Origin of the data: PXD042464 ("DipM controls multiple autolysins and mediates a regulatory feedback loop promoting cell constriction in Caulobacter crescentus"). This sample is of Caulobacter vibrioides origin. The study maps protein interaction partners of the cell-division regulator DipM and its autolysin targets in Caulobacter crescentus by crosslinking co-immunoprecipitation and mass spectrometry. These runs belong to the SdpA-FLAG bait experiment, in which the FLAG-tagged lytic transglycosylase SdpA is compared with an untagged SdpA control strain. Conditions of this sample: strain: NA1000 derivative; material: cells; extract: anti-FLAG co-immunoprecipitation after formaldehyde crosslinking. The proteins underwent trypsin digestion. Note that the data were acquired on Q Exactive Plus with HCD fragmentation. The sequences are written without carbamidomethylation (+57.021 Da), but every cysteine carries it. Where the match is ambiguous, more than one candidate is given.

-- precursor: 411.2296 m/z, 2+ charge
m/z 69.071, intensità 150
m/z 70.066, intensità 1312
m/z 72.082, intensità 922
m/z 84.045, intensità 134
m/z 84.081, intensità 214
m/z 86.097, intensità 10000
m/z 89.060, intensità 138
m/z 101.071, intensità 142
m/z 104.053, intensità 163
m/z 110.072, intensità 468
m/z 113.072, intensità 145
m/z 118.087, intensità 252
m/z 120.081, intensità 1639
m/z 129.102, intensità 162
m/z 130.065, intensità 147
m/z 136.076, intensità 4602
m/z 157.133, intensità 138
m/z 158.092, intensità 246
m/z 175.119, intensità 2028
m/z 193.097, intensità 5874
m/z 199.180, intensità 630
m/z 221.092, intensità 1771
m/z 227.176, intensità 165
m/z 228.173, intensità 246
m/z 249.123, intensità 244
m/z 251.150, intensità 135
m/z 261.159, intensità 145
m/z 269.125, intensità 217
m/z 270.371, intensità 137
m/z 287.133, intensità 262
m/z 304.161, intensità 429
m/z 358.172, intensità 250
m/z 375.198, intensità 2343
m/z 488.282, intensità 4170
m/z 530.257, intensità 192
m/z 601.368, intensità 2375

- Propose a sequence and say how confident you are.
  GYILAER
Match confidence: 99%

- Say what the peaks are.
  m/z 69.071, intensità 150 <?>
m/z 70.066, intensità 1312 <?>
m/z 72.082, intensità 922 <?>
m/z 84.045, intensità 134 <imm. E-18>
m/z 84.081, intensità 214 <?>
m/z 86.097, intensità 10000 <imm. L/I>
m/z 89.060, intensità 138 <?>
m/z 101.071, intensità 142 <?>
m/z 104.053, intensità 163 <?>
m/z 110.072, intensità 468 <?>
m/z 113.072, intensità 145 <?>
m/z 118.087, intensità 252 <?>
m/z 120.081, intensità 1639 <?>
m/z 129.102, intensità 162 <?>
m/z 130.065, intensità 147 <?>
m/z 136.076, intensità 4602 <imm. Y>
m/z 157.133, intensità 138 <?>
m/z 158.092, intensità 246 <y1-17>
m/z 175.119, intensità 2028 <y1>
m/z 193.097, intensità 5874 <a2>
m/z 199.180, intensità 630 <int IL-28>
m/z 221.092, intensità 1771 <b2>
m/z 227.176, intensità 165 <int IL>
m/z 228.173, intensità 246 <?>
m/z 249.123, intensità 244 <?>
m/z 251.150, intensità 135 <?>
m/z 261.159, intensità 145 <?>
m/z 269.125, intensità 217 <?>
m/z 270.371, intensità 137 <?>
m/z 287.133, intensità 262 <y2-17>
m/z 304.161, intensità 429 <y2>
m/z 358.172, intensità 250 <y3-17>
m/z 375.198, intensità 2343 <y3>
m/z 488.282, intensità 4170 <y4>
m/z 530.257, intensità 192 <?>
m/z 601.368, intensità 2375 <y5>

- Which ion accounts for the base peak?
  At m/z 86.097: imm. L/I, corresponding to the immonium ion of leucine or isoleucine.

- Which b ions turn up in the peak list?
  b2.